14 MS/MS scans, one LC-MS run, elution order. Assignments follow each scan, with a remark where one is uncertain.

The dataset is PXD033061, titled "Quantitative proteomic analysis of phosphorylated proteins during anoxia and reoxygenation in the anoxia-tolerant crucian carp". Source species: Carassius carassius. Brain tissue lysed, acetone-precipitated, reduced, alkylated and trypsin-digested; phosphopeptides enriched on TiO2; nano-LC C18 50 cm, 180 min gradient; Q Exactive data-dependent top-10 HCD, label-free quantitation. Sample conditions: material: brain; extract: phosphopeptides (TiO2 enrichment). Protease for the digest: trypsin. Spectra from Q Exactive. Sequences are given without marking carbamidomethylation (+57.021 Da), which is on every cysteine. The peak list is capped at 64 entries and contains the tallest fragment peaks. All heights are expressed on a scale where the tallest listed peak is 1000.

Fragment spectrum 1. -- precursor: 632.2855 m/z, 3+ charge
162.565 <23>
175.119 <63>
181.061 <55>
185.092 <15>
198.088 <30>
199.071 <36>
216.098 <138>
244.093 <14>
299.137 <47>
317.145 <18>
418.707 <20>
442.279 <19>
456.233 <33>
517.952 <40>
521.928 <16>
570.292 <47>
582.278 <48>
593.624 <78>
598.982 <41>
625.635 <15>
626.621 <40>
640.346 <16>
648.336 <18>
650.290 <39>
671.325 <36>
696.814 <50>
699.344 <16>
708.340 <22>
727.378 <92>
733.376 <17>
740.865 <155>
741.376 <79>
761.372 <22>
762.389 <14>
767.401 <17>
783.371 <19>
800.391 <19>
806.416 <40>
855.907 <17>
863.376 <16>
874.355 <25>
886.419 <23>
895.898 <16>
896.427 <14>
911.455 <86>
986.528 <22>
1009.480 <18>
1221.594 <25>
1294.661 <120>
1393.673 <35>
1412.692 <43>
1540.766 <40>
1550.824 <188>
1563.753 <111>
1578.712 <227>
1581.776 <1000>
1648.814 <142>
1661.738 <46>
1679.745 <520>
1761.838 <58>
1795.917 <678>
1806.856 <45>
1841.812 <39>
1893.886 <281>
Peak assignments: {"1581.776": "y14-H3PO4", "1679.745": "y14", "1578.712": "y13", "740.865": "y13-H3PO4++", "216.098": "b2", "1294.661": "y12-H3PO4", "727.378": "y6", "911.455": "y8", "175.119": "y1", "696.814": "y12++", "299.137": "b3-H2O", "1661.738": "y14-H2O", "626.621": "precursor-NH3+++", "199.071": "b2-NH3", "456.233": "y8++", "198.088": "b2-H2O", "886.419": "b8-H3PO4", "317.145": "b3", "640.346": "y5", "895.898": "y15-NH3++", "185.092": "internal PS"}
Peptide candidates:
* SQTWSRAS[Phospho]PSSSSYKR [80%]
* SQTWS[Phospho]RASPSSSSYKR [10%]
Positional isomers that this scan does not fully resolve.

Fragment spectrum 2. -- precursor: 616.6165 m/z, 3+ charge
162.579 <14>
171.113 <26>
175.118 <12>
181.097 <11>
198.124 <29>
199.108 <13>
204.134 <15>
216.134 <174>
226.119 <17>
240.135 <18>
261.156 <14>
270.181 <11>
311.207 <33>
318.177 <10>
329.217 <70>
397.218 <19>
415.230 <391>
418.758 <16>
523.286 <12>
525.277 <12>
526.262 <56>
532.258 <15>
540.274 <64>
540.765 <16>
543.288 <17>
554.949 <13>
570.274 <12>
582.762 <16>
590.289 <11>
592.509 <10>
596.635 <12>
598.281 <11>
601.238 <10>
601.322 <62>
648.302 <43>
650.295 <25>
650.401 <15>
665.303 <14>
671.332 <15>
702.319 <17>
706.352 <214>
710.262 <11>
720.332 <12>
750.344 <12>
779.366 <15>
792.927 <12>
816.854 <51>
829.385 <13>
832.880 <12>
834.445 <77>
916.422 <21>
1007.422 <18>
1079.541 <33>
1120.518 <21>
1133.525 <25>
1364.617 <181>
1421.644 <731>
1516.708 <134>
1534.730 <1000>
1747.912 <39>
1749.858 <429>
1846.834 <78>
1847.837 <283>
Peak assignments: {"1534.730": "y15-H3PO4", "1421.644": "y14-H3PO4", "415.230": "y5", "1847.837": "precursor", "706.352": "y7", "1364.617": "y13-H3PO4", "216.134": "b2", "834.445": "y8", "329.217": "b3", "540.274": "y10++", "526.262": "y6-NH3", "816.854": "y15++", "648.302": "y12++", "311.207": "b3-H2O", "198.124": "b2-H2O", "171.113": "internal IG", "916.422": "b9-H3PO4", "543.288": "y6", "226.119": "internal QP", "671.332": "b7-H3PO4", "204.134": "y2", "261.156": "y3", "199.108": "b2-NH3", "318.177": "y4"}
Peptide candidates:
* SKIGS[Phospho]TDNMKYQPGGGK [90%]
* SKIGST[Phospho]DNMKYQPGGGK [5%]
Positional isomers that this scan does not fully resolve.
Explained intensity: 74%
Cleavages seen: 11 of 16
Order not fixed by the main ion series: S1-K2, G4-S5, T6-D7, N8-M9, G16-K17

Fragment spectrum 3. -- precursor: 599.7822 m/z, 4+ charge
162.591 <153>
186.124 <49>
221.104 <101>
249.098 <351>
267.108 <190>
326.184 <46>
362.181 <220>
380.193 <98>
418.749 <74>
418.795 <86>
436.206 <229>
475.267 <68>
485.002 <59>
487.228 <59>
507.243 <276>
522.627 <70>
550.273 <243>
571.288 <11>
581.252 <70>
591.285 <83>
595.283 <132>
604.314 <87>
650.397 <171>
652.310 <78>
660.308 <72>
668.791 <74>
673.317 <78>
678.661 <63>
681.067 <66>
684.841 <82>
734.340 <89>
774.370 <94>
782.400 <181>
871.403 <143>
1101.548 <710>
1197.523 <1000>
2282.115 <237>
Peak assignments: {"249.098": "b2-H2O", "550.273": "y5", "436.206": "y8++", "362.181": "b3-H2O", "267.108": "b2", "871.403": "y8", "595.283": "precursor-H2O++++", "380.193": "b3", "774.370": "y7", "604.314": "b5-H2O", "660.308": "y12-H3PO4++", "475.267": "b4-H2O"}
Peptide candidates:
* EHLLEQTKS[Phospho]LEHPSHMASNK [85%]
* EHLLEQT[Phospho]KSLEHPSHMASNK [5%]
Positional isomers that this scan does not fully resolve.
Explained intensity: 33%
Cleavages seen: 5 of 19
Order not fixed by the main ion series: E1-H2, L4-H12, S14-H15, M16-K20

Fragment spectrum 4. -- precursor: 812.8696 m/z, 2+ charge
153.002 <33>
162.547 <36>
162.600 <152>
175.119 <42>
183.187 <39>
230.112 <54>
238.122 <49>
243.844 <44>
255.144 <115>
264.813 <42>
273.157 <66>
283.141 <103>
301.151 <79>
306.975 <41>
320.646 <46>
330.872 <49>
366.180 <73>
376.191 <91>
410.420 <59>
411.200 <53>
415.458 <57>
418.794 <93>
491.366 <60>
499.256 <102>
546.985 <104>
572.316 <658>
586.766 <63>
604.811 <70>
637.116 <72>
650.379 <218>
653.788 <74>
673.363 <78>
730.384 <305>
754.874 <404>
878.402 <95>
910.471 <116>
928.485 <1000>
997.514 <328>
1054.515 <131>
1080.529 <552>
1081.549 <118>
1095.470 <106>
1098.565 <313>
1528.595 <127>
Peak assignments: {"928.485": "y9", "572.316": "y5", "997.514": "y10-H3PO4", "730.384": "y7", "910.471": "y9-H2O", "283.141": "b4-H2O", "499.256": "y10-H3PO4++", "376.191": "y3", "301.151": "b4", "673.363": "y6", "653.788": "y12-H2O++", "273.157": "a4", "230.112": "internal QT", "411.200": "b5-H2O", "175.119": "y1"}
Peptide candidates:
* GGSVQTS[Phospho]PTGTPVNSR [99%]
Explained intensity: 48%
Cleavages seen: 7 of 15
Order not fixed by the main ion series: G1-V4, Q5-S7, P8-T9, P12-V13, N14-S15

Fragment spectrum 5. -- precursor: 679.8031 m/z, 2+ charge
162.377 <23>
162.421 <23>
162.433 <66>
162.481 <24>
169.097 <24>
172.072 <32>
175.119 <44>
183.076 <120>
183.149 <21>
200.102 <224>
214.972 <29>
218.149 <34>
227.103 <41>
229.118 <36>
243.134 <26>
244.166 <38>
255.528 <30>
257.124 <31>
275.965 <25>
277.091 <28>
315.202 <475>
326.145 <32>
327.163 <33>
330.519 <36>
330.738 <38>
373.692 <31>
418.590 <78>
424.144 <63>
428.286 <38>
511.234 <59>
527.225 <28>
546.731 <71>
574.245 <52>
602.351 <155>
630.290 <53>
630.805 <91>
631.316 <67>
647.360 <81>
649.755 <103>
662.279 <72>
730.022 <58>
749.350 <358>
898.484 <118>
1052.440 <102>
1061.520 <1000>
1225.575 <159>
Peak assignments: {"1061.520": "y11-H3PO4", "315.202": "y3", "200.102": "b2", "602.351": "y6", "183.076": "b2-NH3", "428.286": "y4", "218.149": "y2", "326.145": "b4-H3PO4", "257.124": "b3", "169.097": "internal PA"}
Peptide candidates:
* AQGS[Phospho]GEFSSLPAK [98%]
Explained intensity: 49%
Cleavages seen: 6 of 12
Order not fixed by the main ion series: A1-Q2, S4-F7, A12-K13

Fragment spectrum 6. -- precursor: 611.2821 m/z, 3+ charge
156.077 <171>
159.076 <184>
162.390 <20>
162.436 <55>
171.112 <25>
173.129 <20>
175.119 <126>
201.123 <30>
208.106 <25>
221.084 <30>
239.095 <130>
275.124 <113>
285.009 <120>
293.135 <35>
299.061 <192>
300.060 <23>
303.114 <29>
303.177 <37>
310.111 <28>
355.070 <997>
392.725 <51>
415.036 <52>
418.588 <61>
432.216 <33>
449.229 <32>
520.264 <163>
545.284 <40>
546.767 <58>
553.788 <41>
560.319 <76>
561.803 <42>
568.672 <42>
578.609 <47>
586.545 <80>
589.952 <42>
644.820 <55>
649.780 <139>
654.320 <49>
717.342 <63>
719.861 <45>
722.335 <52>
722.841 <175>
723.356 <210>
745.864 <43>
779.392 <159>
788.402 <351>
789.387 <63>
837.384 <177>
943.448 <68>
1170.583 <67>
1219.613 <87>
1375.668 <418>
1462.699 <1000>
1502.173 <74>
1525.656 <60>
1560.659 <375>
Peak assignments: {"1462.699": "y14-H3PO4", "1375.668": "y13-H3PO4", "1560.659": "y14", "788.402": "y15-H3PO4++", "159.076": "b2", "837.384": "y15++", "156.077": "y1", "520.264": "y5", "275.124": "y2-H2O", "1219.613": "y11", "546.767": "b10-H2O++", "644.820": "y12-H3PO4++", "722.335": "y7", "392.725": "b8-H3PO4++", "293.135": "y2", "449.229": "y4", "201.123": "internal LS", "173.129": "internal LS-CO"}
Peptide candidates:
* SALSSS[Phospho]LRDLSDAGVHH [50%]
* SALSSSLRDLS[Phospho]DAGVHH [40%]
* SALSS[Phospho]SLRDLSDAGVHH [5%]
Positional isomers that this scan does not fully resolve.

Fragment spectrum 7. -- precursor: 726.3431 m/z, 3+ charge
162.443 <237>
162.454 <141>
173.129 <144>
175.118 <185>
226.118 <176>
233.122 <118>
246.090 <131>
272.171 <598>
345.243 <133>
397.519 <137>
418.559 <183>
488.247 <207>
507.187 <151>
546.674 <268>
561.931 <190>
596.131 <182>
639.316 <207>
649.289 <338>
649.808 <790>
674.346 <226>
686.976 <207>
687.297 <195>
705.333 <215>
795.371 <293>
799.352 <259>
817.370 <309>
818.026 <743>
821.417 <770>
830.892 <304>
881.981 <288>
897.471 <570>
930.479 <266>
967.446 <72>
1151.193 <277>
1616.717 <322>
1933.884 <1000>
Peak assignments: {"1933.884": "y17", "821.417": "y7", "272.171": "y2", "830.892": "y14++", "795.371": "y13++", "674.346": "y6", "705.333": "y12-NH3++", "488.247": "y4", "175.118": "y1", "226.118": "b2-H2O", "967.446": "y17++"}
Peptide candidates:
* DKGESAYAQYDKFSVSEPR [90%]
Explained intensity: 37%
Cleavages seen: 8 of 18
Order not fixed by the main ion series: D1-K2, G3-S5, Y7-K12, S14-V15, S16-E17

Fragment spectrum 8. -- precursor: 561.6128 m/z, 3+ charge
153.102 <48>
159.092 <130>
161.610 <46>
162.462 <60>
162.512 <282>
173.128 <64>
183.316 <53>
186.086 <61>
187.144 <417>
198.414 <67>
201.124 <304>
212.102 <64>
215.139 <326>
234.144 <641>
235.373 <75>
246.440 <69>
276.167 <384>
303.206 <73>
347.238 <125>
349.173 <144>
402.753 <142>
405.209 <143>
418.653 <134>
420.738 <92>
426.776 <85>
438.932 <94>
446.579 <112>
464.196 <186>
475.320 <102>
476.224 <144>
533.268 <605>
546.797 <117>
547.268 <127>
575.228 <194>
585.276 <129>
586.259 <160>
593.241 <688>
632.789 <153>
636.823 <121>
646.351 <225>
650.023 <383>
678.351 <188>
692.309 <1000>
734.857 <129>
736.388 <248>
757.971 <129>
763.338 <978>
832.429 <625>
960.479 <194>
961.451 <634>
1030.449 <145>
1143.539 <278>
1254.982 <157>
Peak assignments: {"692.309": "y6", "763.338": "y7", "593.241": "y5", "234.144": "y2", "961.451": "y9", "187.144": "a2", "215.139": "b2", "201.124": "internal TV", "1143.539": "y11-H3PO4", "736.388": "y14-H3PO4++", "575.228": "y5-H2O", "464.196": "y4", "1030.449": "y10-H3PO4", "349.173": "y3", "734.857": "y13++", "173.128": "internal TV-CO"}
Peptide candidates:
* LTVKLS[Phospho]PTAVEDDSK [99%]
Explained intensity: 52%
Cleavages seen: 8 of 14
Order not fixed by the main ion series: L1-T2, V3-S6, P7-T8, S14-K15

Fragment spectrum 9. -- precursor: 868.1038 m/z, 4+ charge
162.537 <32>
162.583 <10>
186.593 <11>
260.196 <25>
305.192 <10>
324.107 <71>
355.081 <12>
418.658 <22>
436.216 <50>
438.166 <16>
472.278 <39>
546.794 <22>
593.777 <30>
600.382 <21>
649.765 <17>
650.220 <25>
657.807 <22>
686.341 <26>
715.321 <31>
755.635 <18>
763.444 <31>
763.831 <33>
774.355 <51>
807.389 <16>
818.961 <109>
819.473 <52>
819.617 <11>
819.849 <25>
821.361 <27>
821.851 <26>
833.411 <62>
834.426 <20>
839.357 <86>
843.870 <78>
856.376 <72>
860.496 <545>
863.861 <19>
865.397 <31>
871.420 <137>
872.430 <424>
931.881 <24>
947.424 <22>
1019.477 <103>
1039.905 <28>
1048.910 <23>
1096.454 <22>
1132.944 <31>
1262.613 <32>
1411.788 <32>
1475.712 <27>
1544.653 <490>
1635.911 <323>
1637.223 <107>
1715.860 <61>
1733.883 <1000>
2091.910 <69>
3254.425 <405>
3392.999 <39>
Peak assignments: {"860.496": "y7", "1544.653": "b13", "833.411": "b7", "763.831": "b13-H2O++", "763.444": "y6", "715.321": "b12++", "593.777": "b10++", "821.361": "b14++", "686.341": "b6", "657.807": "b11++", "600.382": "y5"}
Peptide candidates:
* SVRDEVFHTDQDDPS[Phospho]SS[Phospho]DDEGMPYTRPVK [30%]
* SVRDEVFHTDQDDPSS[Phospho]S[Phospho]DDEGMPYTRPVK [30%]
* SVRDEVFHTDQDDPS[Phospho]S[Phospho]SDDEGMPYTRPVK [30%]
Positional isomers that this scan does not fully resolve.

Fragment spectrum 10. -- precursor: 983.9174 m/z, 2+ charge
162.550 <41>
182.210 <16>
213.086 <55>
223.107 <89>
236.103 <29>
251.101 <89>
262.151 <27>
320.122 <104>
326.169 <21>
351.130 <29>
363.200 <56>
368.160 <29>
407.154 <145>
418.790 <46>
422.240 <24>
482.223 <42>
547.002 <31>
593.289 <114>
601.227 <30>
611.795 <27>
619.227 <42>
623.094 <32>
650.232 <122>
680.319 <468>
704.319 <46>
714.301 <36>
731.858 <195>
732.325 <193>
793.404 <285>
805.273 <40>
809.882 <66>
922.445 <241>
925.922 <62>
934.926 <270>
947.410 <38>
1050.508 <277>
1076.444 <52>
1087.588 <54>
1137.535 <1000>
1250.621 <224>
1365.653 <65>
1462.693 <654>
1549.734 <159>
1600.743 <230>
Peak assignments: {"1137.535": "y10", "1462.693": "y13", "680.319": "y6", "793.404": "y7", "1050.508": "y9", "934.926": "precursor-H3PO4++", "922.445": "y8", "1250.621": "y11", "731.858": "y13++", "732.325": "b7-H3PO4", "1549.734": "y14", "407.154": "b4-H3PO4", "593.289": "y5", "320.122": "b3-H3PO4", "223.107": "a2", "251.101": "b2", "809.882": "y15-H3PO4++", "1365.653": "y12", "363.200": "y3", "213.086": "internal PD", "1076.444": "b10-H3PO4", "619.227": "b6-H3PO4", "947.410": "b9-H3PO4", "262.151": "y2", "326.169": "internal PDI"}
Peptide candidates:
* SYS[Phospho]SPDISQELSTETSR [70%]
* SYSS[Phospho]PDISQELSTETSR [25%]
Positional isomers that this scan does not fully resolve.

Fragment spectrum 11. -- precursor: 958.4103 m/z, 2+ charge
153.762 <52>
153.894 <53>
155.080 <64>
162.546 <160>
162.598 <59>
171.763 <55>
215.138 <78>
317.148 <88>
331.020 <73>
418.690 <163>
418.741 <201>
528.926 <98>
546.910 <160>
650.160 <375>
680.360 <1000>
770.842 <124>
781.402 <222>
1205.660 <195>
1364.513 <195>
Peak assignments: {"680.360": "y6", "781.402": "y7", "317.148": "b3"}
Peptide candidates:
* STQSCGS[Phospho]FSITPFTTSK [25%]
* STQSCGSFS[Phospho]ITPFTTSK [15%]
* STQS[Phospho]CGSFSITPFTTSK [15%]
Positional isomers that this scan does not fully resolve.

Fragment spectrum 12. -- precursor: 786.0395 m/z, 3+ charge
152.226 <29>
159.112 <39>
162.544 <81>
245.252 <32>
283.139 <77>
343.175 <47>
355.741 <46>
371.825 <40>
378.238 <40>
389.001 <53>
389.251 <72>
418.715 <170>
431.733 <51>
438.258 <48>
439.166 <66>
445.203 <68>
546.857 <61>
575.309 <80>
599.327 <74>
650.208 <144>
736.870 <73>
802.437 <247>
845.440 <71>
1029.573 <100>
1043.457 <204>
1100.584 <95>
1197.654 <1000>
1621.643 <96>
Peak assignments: {"1197.654": "y11", "802.437": "y7", "1029.573": "y9", "1100.584": "y10", "575.309": "y5", "283.139": "internal PAN", "599.327": "y11++", "389.251": "y3", "445.203": "b8-H3PO4++", "439.166": "b3"}
Peptide candidates:
* TRT[Phospho]PAS[Phospho]VNATPANINIADLTR [40%]
* T[Phospho]RTPAS[Phospho]VNATPANINIADLTR [15%]
* TRT[Phospho]PASVNAT[Phospho]PANINIADLTR [15%]
* T[Phospho]RT[Phospho]PASVNATPANINIADLTR [10%]
Positional isomers that this scan does not fully resolve.

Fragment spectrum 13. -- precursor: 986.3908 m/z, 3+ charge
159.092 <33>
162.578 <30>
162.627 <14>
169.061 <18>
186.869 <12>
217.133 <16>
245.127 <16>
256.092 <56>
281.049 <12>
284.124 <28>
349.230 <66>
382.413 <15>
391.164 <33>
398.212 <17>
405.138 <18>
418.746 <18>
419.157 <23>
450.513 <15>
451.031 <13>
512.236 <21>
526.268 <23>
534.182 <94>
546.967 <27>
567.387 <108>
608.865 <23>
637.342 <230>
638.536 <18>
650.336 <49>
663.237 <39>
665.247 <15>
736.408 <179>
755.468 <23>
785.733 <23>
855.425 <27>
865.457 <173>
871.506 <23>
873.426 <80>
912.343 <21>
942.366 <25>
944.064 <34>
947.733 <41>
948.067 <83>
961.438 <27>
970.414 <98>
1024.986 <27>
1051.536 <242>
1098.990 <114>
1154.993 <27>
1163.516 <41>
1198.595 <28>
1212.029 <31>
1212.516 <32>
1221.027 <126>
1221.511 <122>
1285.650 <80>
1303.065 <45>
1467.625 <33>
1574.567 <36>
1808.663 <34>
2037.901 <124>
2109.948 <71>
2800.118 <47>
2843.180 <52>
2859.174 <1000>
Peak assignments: {"1051.536": "y8", "637.342": "y5", "736.408": "y6", "865.457": "y7", "1285.650": "y10", "1574.567": "b15-H3PO4", "1808.663": "b17-H3PO4", "159.092": "immonium W", "1198.595": "y9", "526.268": "y8++"}
Peptide candidates:
* SGAYDES[Phospho]SM[Oxidation]SDETTDSFWEVGNYKR [20%]
* SGAYDESS[Phospho]M[Oxidation]SDETTDSFWEVGNYKR [15%]
* S[Phospho]GAYDESSM[Oxidation]SDETTDSFWEVGNYKR [15%]
* SGAYDESSM[Oxidation]S[Phospho]DETTDSFWEVGNYKR [15%]
Positional isomers that this scan does not fully resolve.

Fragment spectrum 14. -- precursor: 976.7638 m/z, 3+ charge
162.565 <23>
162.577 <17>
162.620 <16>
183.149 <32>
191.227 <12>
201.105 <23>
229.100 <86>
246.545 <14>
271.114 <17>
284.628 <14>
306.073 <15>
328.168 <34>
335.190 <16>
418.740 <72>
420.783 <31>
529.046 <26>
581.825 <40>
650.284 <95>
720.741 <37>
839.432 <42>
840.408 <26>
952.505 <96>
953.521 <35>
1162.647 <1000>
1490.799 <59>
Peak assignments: {"1162.647": "y10", "952.505": "y8", "229.100": "internal PM", "839.432": "y7", "581.825": "y10++", "328.168": "internal PMV", "201.105": "internal PM-CO"}
Peptide candidates:
* ATS[Phospho]PSCSDYENFPMVPILETSYLAR [30%]
* ATSPSCSDY[Phospho]ENFPMVPILETSYLAR [10%]
* ATSPS[Phospho]CSDYENFPMVPILETSYLAR [5%]
* ATSPSCS[Phospho]DYENFPMVPILETSYLAR [5%]
Positional isomers that this scan does not fully resolve.